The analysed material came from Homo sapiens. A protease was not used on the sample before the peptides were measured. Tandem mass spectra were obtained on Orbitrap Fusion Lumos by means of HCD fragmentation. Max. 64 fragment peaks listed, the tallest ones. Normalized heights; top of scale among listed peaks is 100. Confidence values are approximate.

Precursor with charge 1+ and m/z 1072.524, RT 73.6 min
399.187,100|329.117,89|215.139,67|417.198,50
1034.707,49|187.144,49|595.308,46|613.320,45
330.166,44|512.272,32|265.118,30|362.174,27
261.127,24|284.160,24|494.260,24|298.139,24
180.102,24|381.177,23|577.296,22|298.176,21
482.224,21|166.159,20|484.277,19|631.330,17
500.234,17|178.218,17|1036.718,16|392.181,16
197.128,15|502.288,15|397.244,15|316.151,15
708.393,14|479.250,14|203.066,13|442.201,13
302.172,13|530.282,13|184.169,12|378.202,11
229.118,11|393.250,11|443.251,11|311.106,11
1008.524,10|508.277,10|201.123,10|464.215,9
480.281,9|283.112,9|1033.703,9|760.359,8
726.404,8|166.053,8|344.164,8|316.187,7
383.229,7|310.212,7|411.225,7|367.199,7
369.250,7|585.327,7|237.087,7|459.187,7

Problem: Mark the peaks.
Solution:
  329.12 y2
  442.20 y3
  215.14 b2
  330.17 b3
  417.20 b4
  530.28 b5
  631.33 b6
  265.12 y2-64
  311.11 y2-18
  378.20 y3-64
  479.25 y4-64
  399.19 b4-18
  512.27 b5-18
  613.32 b6-18
  726.40 b7-18
  187.14 a2
  302.17 a3
  502.29 a5
  1008.52 prec-64
  201.12 int SI
  203.07 int DS
  229.12 int LD
  261.13 int LM[Oxidation]
  298.14 int LDS-18
  316.15 int LDS
  344.16 int TLM[Oxidation]-18
  362.17 int TLM[Oxidation]

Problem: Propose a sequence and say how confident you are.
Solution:
* TLDSITLM[Oxidation]Y [near certain]